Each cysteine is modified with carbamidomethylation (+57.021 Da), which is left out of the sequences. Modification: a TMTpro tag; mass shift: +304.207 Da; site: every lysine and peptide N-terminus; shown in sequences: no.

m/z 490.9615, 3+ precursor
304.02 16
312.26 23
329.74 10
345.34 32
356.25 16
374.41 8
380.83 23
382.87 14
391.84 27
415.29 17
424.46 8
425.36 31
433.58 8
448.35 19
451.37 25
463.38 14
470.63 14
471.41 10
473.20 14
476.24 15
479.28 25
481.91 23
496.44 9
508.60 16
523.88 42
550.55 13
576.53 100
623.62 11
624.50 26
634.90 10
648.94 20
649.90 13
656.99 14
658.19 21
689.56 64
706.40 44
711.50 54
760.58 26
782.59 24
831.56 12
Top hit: ASLLASQALHR 99%
Modified residues: only the fixed ones; Calculated mass: 1469.8639 Da; Precursor error: -0.8 ppm; Matched intensity: 61%; Cleavages seen: 9 of 10; Protein: RNA polymerase II-associated protein 1 (RPAP1, Q9BWH6); Observed mass: 1469.863 Da; Residues the ladder does not order: A1-S2
Labelled peaks:
304.02 16 n/a
312.26 23 y2
329.74 10 n/a
345.34 32 b4^2
356.25 16 y6^2
374.41 8 n/a
380.83 23 b5^2
382.87 14 n/a
391.84 27 y7^2
415.29 17 n/a
424.46 8 b6^2
425.36 31 y3
433.58 8 n/a
448.35 19 y8^2
451.37 25 n/a
463.38 14 b2
470.63 14 n/a
471.41 10 n/a
473.20 14 n/a
476.24 15 n/a
479.28 25 n/a
481.91 23 n/a
496.44 9 y4
508.60 16 n/a
523.88 42 b8^2
550.55 13 n/a
576.53 100 b3
623.62 11 n/a
624.50 26 y5
634.90 10 n/a
648.94 20 b10^2
649.90 13 n/a
656.99 14 n/a
658.19 21 n/a
689.56 64 b4
706.40 44 n/a
711.50 54 y6
760.58 26 b5
782.59 24 y7
831.56 12 n/a

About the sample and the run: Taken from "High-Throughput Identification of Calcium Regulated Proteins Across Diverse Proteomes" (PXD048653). The sample was prepared from Homo sapiens. Sample conditions: strain: HEK293T; material: cell lysate, soluble fraction after heating; treatment: thermal gradient 42-62 °C (PISA). Enzyme used for proteolysis: trypsin. Measured on Orbitrap Eclipse (CID). Fragment masses are of low resolution, good to about 0.5 m/z.